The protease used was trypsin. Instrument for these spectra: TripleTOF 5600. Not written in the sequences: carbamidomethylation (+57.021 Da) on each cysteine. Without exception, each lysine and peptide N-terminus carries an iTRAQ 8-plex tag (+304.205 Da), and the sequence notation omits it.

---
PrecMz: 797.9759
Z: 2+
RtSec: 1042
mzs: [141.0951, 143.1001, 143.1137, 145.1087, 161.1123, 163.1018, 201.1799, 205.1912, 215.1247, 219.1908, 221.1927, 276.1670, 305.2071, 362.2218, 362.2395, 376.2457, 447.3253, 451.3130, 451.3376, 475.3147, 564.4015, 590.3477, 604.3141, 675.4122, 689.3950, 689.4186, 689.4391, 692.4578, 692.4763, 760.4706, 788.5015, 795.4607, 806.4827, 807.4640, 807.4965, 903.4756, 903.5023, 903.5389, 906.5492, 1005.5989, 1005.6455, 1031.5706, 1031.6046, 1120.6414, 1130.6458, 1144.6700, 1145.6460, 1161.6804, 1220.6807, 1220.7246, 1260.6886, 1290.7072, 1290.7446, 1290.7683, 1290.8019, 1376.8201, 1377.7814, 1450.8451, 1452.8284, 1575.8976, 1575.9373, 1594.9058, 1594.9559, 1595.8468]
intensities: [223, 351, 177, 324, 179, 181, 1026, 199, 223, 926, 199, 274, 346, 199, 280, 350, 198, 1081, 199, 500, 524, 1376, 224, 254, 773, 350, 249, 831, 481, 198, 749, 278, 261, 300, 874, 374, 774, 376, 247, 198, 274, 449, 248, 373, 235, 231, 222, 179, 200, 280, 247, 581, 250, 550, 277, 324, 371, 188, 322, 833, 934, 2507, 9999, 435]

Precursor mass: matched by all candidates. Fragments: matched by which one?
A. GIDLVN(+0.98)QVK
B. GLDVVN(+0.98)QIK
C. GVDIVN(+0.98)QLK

GLDVVN(+0.98)QIK, candidate B.

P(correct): 99%
Fragment ions:
- 451.3130: y1
- 564.4015: y2
- 692.4578: y3
- 807.4965: y4
- 906.5492: y5
- 1120.6414: y7
- 362.2395: b1
- 475.3147: b2
- 590.3477: b3
- 689.4186: b4
- 903.5023: b6
- 1031.5706: b7
- 1144.6700: b8
- 447.3253: a2
- 1594.9559: parent